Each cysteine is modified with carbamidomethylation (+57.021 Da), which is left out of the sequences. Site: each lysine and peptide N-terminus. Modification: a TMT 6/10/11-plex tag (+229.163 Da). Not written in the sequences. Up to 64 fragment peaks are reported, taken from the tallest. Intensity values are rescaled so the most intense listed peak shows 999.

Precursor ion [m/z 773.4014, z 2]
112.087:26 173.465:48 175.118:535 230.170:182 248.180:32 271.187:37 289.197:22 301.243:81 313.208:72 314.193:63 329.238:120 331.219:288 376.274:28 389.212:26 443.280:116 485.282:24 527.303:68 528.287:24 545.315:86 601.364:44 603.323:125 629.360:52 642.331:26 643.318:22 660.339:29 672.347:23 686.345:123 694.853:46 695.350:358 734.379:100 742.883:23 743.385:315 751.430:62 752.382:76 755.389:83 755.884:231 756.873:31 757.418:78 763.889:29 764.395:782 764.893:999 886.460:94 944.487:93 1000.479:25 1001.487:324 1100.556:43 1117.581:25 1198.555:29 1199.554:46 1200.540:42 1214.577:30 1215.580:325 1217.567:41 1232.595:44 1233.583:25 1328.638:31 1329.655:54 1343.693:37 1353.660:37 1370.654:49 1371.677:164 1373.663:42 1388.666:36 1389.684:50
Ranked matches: {"VNWQEDVDRR": "very strong"}
Modified residues: only the fixed ones; Chemical formula: C63[13C]4H105N20[15N]O21; Calculated mass: 1544.7898 Da; Error: -1.0 ppm; Matched intensity: 69%; Cleavages seen: 9 of 9; Species: Chaetomium thermophilum; Neutral mass: 1544.788 Da; Residues the ladder does not order: none
Peak annotations: y1 = 175.118 | y2 = 331.219 | y4 = 545.315 | y5 = 660.339 | y9 = 1217.567 | b1 = 329.238 | b2 = 443.280 | b3 = 629.360 | b4 = 757.418 | b5 = 886.460 | b6 = 1001.487 | b7 = 1100.556 | b8 = 1215.580 | b9 = 1371.677 | b9++ = 686.345 | y2-H2O = 313.208 | y2-NH3 = 314.193 | y4-H2O = 527.303 | y4-NH3 = 528.287 | y5-H2O = 642.331 | y5-NH3 = 643.318 | y9-H2O = 1199.554 | y9-NH3 = 1200.540 | b8-NH3 = 1198.555 | b9-H2O = 1353.660 | a1 = 301.243 | a3 = 601.364 | a9 = 1343.693 | precursor-H2O++ = 764.395 | precursor-NH3++ = 764.893 | Imm-R-NH3 = 112.087 | cleaved tag = 230.170

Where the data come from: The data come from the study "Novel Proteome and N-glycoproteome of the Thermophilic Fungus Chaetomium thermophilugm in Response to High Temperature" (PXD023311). The specimen is from Thermochaetoides thermophila. Conditions of this sample: strain: CGMCC 3.17990; material: mycelium; medium: CCM medium; time: 3 days growth; temperature: 30, 50 and 55 °C mixed in one TMT set; fraction: 10. Enzyme used for proteolysis: trypsin. Fragmentation was carried out by HCD, with Q Exactive Plus as the instrument.